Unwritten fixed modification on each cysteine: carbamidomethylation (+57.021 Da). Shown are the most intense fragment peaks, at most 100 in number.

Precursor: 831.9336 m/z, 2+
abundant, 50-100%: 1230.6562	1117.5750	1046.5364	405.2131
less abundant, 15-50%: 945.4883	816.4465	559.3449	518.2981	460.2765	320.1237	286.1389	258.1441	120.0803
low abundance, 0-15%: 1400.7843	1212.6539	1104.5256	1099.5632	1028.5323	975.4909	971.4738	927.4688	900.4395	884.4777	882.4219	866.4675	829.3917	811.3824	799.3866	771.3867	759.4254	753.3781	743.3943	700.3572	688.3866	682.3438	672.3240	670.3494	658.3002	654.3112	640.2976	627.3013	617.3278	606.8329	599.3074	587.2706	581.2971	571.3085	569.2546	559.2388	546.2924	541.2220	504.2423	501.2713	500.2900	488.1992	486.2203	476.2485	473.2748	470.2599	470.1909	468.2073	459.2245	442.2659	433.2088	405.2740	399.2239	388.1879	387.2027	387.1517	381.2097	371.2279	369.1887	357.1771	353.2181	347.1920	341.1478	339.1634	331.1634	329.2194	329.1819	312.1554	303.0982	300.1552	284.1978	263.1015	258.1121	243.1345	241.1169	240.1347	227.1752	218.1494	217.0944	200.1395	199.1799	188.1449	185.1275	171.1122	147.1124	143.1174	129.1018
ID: FN[Deamidated]GILATEGAEVLEAK
Assignment confidence: 0.98
Modifications: deamidation on N2 | Precursor mass error: +0.9 ppm | Explained intensity: 73% | Cleavages seen: 14 of 15 | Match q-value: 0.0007 | Organism: Staphylococcus aureus | Measured neutral mass: 1661.853 Da | Stretches of unproven order: F1-N2
Matched peaks: 120.0803: imm. F, 129.1018: y1-H2O, 143.1174: GI-CO internal, 147.1124: y1, 171.1122: GI internal, 185.1275: LA internal, 199.1799: IL-CO internal, 200.1395: y2-H2O, 218.1494: y2, 227.1752: IL internal, 243.1345: LE internal, 263.1015: b2, 284.1978: GIL internal, 286.1389: N[Deamidated]GI internal, 300.1552: AEV internal, 303.0982: b3-NH3, 320.1237: b3, 329.1819: y3-H2O, 347.1920: y3, 357.1771: GAEV internal, 387.1517: EGAE internal, 399.2239: N[Deamidated]GIL internal, 405.2131: a4, 433.2088: b4, 442.2659: y4-H2O, 460.2765: y4, 518.2981: a5, 546.2924: b5, 559.3449: y5, 606.8329: y12-H2O 2+, 617.3278: b6, 688.3866: y6, 759.4254: y7, 816.4465: y8, 945.4883: y9, 1028.5323: y10-H2O, 1046.5364: y10, 1099.5632: y11-H2O, 1104.5256: b11, 1117.5750: y11, 1212.6539: y12-H2O, 1230.6562: y12

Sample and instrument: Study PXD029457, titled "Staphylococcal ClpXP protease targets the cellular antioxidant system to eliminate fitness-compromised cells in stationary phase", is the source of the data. Taxonomy: Staphylococcus aureus. The sample was digested using trypsin. MS instrument: Orbitrap Fusion Lumos.